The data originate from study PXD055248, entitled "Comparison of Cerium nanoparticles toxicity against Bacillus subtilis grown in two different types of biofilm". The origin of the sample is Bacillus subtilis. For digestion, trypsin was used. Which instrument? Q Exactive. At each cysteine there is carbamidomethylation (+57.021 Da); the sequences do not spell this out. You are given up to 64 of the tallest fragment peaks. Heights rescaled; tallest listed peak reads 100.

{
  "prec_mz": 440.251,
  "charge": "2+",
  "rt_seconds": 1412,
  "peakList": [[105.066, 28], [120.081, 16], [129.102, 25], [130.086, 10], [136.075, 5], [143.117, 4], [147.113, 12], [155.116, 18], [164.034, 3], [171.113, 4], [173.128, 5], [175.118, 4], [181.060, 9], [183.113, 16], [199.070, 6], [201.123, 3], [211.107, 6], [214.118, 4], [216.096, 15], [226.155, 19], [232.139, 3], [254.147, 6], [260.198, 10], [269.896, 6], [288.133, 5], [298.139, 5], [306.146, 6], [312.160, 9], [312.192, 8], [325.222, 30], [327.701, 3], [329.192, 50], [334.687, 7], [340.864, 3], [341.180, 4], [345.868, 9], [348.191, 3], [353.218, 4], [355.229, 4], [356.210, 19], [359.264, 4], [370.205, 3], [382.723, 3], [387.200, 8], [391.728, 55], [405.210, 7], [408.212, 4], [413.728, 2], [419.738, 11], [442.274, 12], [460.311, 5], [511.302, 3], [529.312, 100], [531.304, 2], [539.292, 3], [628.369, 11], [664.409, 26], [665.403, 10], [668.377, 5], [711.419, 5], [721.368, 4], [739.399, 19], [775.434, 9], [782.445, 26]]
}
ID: SQGFTVIK
Confidence: 98%
Modified residues: none; Calculated mass: 878.4862 Da; Bond coverage: 5 of 7; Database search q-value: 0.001
Fragment matches: 147.113 is y1, 260.198 is y2, 359.264 is y3, 460.311 is y4, 664.409 is y6, 216.096 is b2, 129.102 is y1-18, 130.086 is y1-17, 775.434 is y7-17, 199.070 is b2-17, 120.081 is Imm-F